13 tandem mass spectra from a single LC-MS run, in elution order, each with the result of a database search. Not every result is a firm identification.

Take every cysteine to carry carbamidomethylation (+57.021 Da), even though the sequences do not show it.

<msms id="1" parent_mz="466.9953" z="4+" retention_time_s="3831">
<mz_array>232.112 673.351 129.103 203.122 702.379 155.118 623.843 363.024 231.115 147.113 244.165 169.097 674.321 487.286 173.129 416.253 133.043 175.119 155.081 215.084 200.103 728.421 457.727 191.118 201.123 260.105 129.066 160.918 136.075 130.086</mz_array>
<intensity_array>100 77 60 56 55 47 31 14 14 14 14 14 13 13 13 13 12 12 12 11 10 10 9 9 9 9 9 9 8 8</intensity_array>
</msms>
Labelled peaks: y(1) +K = 147.113; y(2) +P = 244.165; y(3)^2 +H = 191.118; y(6) +PHL = 728.421; y(11)^2 = 623.843; b(2) +GA = 129.066; b(3) +A = 200.103; y(1)-18 = 129.103; y(1)-17 = 130.086
Candidates, best first:
1. GAAFGSQPVAHNPHLHPK | 90%
Explained intensity: 24%
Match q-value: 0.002

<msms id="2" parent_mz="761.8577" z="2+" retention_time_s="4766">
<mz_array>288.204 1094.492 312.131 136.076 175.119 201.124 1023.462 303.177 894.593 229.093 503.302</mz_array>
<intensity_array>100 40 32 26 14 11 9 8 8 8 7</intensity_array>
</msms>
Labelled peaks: y(1) +R = 175.119; y(2) +Q = 303.177; y(8) = 1023.462; y(9) +A = 1094.492; b(2) +NN = 229.093; b(3)-18 = 312.131; internal TV = 201.124
Candidates, best first:
1. NNTVAFMQAQDQR | 90%
Explained intensity: 46%
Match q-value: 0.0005

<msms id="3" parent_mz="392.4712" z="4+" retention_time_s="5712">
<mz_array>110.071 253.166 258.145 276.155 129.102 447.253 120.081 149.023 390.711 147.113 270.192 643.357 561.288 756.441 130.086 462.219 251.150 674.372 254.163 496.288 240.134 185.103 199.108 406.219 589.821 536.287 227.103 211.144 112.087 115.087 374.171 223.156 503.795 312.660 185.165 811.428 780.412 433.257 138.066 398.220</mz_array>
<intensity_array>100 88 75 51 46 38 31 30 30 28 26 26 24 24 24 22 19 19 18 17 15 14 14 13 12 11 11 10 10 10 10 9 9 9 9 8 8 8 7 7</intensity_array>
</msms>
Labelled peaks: y(1) +K = 147.113; y(2) +E = 276.155; y(4) +AD = 462.219; y(5) +V = 561.288; y(6) +L = 674.372; y(7) +H = 811.428; y(7)^2 = 406.219; b(2) +IR = 270.192; b(4) +PE = 496.288; b(5) +F = 643.357; b(6) +I = 756.441; b(7)^2 +H = 447.253; b(8)^2 +L = 503.795; y(1)-18 = 129.102; y(1)-17 = 130.086; y(2)-18 = 258.145; b(2)-17 = 253.166; b(4)-17^2 = 240.134; internal PE-28 = 199.108; internal IH-28 = 223.156; internal PE = 227.103; internal IH = 251.150; internal RP = 254.163; internal PEF = 374.171; internal FIH = 398.220; imm. H = 110.071; imm. R-17 = 112.087; imm. F = 120.081
Candidates, best first:
1. IRPEFIHLVADEK | 99%
Explained intensity: 83%
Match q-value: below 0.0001

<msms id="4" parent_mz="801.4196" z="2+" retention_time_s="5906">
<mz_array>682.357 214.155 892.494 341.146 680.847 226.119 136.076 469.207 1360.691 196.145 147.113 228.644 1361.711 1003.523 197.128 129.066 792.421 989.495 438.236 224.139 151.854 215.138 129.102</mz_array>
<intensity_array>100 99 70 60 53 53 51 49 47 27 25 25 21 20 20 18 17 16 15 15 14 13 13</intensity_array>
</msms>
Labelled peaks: y(1) +K = 147.113; y(3) +YQ = 438.236; y(5) +PF = 682.357; y(7) +PL = 892.494; y(11) = 1360.691; y(11)^2 = 680.847; y(1)-18 = 129.102; y(8)-17 = 1003.523; b(2)-18 = 224.139; a(2) = 214.155; p-18^2 = 792.421; internal PQ = 226.119; internal PQD = 341.146; internal PQDQ = 469.207; imm. Y = 136.076
Candidates, best first:
1. QLPQDQPLPFYQK | 90%
Explained intensity: 82%
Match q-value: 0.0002

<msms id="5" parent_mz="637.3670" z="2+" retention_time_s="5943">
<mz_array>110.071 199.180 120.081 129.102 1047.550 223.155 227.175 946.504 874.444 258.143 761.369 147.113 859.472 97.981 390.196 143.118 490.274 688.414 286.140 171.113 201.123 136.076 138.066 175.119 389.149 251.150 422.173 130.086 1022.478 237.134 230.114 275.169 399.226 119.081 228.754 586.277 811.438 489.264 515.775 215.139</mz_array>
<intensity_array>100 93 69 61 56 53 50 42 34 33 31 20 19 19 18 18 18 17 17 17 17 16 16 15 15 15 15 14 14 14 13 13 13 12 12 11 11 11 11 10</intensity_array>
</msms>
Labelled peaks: y(1) +R = 175.119; y(6) = 688.414; y(8) +NG = 859.472; y(9) +S = 946.504; y(10) +T = 1047.550; b(2) +IL = 227.175; y(10)-17^2 = 515.775; a(2) = 199.180; imm. F = 120.081
Candidates, best first:
1. ILTSNGPIVGFR | 90%
Explained intensity: 35%
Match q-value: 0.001

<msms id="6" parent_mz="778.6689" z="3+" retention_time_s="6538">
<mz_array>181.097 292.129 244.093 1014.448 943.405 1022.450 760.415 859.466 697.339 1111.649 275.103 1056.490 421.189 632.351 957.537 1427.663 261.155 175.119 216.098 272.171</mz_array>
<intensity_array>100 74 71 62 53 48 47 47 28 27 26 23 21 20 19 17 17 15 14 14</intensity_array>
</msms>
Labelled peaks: y(2) +NK = 261.155; y(3) +C = 421.189; y(5) +YL = 697.339; y(7) +MD = 943.405; y(8) +L = 1056.490; y(12) = 1427.663; b(2) +YQ = 292.129; b(2)-17 = 275.103; internal DAG = 244.093
Candidates, best first:
1. YQDQNEEDAGKLMDYLCNK | 90%
Explained intensity: 44%
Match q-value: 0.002

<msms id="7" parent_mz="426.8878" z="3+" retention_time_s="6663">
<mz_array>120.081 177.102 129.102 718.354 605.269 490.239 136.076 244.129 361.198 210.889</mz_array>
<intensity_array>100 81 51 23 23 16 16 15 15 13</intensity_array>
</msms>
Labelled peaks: y(2) +WR = 361.198; y(3) +E = 490.239; y(4) +D = 605.269; y(5) +I = 718.354; a(2) = 177.102; internal DK = 244.129; imm. F = 120.081
Candidates, best first:
1. GFDKIIDEWR | 90%
Explained intensity: 77%
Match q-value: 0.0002

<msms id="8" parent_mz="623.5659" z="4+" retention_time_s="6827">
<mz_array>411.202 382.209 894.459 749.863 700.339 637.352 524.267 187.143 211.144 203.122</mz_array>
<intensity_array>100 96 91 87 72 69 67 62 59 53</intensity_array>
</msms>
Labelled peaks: y(12)^2 = 700.339; y(13)^2 +V = 749.863; b(5) = 524.267; b(6) +I = 637.352; b(8) +EQ = 894.459
Candidates, best first:
1. SPPELIEQVVMVDDDSDKPHLK | 60%

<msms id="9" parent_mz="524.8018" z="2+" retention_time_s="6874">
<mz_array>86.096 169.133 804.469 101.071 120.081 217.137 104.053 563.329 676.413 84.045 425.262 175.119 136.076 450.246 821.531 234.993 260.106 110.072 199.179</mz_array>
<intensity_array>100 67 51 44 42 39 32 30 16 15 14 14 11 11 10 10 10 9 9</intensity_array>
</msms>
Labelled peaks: y(1) +R = 175.119; y(3) +QF = 450.246; y(4) +L = 563.329; y(5) +I = 676.413; y(6) +Q = 804.469; a(2) = 217.137; internal MQ = 260.106; imm. Q-17 = 84.045; imm. L/I = 86.096; imm. Q = 101.071; imm. M = 104.053; imm. F = 120.081
Candidates, best first:
1. LMQILQFR | 99%
Explained intensity: 75%
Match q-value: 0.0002

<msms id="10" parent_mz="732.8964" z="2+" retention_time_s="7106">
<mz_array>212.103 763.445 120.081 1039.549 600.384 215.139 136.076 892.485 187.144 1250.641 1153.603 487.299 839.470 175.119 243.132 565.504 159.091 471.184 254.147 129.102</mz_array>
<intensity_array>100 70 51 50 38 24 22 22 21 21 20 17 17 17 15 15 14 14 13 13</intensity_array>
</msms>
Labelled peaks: y(1) +R = 175.119; y(4) +AQL = 487.299; y(5) +I = 600.384; y(6) +Y = 763.445; y(7) +E = 892.485; y(8) +F = 1039.549; y(9) +N = 1153.603; y(10) +P = 1250.641; b(2) +LT = 215.139; a(2) = 187.144; internal PN = 212.103; imm. F = 120.081; imm. Y = 136.076
Candidates, best first:
1. LTPNFEYIAQLR | 99%
Explained intensity: 82%
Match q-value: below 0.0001

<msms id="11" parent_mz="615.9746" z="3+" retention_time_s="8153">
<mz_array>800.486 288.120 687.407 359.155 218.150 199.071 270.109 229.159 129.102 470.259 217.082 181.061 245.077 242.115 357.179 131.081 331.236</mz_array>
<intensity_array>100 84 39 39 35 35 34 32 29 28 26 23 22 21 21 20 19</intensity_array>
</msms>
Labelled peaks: y(2) +AK = 218.150; y(3) +I = 331.236; y(6) +ENL = 687.407; y(7) +L = 800.486; b(2) +[Acetyl]-SS = 217.082; b(3) +A = 288.120; b(4) +A = 359.155; y(1)-18 = 129.102; b(2)-18 = 199.071; b(3)-18 = 270.109; internal DE = 245.077; internal LEN = 357.179; internal LENL = 470.259
Candidates, best first:
1. [Acetyl]-SSAAADESDAVLENLIAK | 90%
Explained intensity: 84%
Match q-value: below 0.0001

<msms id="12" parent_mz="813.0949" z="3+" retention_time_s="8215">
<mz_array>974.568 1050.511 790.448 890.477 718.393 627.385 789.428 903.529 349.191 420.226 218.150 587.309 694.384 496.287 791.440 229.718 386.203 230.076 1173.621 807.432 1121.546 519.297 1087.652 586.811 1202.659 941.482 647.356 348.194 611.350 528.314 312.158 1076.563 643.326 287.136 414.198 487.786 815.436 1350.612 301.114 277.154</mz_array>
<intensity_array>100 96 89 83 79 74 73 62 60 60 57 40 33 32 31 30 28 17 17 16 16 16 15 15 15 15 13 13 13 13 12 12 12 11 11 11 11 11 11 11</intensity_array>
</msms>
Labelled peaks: y(2) +AK = 218.150; y(3) +M = 349.191; y(4) +A = 420.226; y(5) +V = 519.297; y(6) +Q = 647.356; y(7) +A = 718.393; y(8) +A = 789.428; y(9) +T = 890.477; y(10) +C = 1050.511; y(11) +A = 1121.546; y(13) +DN = 1350.612; b(5) = 528.314; b(6) +V = 627.385; b(7) +Y = 790.448; b(8) +L = 903.529; b(9) +A = 974.568; b(9)^2 = 487.786; b(10) +L = 1087.652; b(13)^2 +DNA = 694.384; internal DN = 230.076; internal YL = 277.154; internal SQA = 287.136; internal DNA = 301.114; internal YLA = 348.194; internal SQAV = 386.203; internal ALDN = 414.198
Candidates, best first:
1. KISQAVYLALDNACTAAQVAMAK | 90%
Explained intensity: 80%
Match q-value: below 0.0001

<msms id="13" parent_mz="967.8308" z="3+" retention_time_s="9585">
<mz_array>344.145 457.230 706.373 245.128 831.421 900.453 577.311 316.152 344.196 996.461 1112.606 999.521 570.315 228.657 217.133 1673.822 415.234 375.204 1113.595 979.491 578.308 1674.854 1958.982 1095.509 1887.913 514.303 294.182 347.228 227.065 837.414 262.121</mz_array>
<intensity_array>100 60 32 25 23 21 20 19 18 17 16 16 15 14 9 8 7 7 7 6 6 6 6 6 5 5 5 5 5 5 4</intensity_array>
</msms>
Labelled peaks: y(3) +TVK = 347.228; y(6) +PFD = 706.373; y(8) +GH = 900.453; y(9) +V = 999.521; y(10) +I = 1112.606; y(16) = 1673.822; y(16)^2 = 837.414; y(20)^2 = 979.491; b(3) +[Acetyl]-SDV = 344.145; b(4) +L = 457.230; b(5) +L = 570.315; b(7) +NF = 831.421; b(2)-18 = 227.065; a(3) = 316.152; internal PF-28 = 217.133; internal PF = 245.128; internal LNF = 375.204
Candidates, best first:
1. [Acetyl]-SDVLLNFIAGGVGGSCTVIVGHPFDTVK | 90%
Explained intensity: 75%
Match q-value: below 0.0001

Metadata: The sample was obtained from Caenorhabditis elegans. The study asks how C. elegans encodes a learned salt concentration, and seeks neuronal targets of the kinase PKC-1. Neuron-specific proteins were biotinylated by pan-neuronal TurboID and enriched with streptavidin. Total and phosphopeptide profiles were then compared between pkc-1 loss-of-function mutants and worms expressing gain-of-function pkc-1 pan-neuronally, in triplicate. Sample details: material: whole animals, neuronal proteins labelled by TurboID; genotype: pan-neuronal pkc-1(A160E) gain of function; pan-neuronal TurboID; time: young adult; extract: streptavidin-enriched proteins, total peptides. Digestion of the proteins employed trypsin. Spectra from Q Exactive HF, fragmentation method HCD.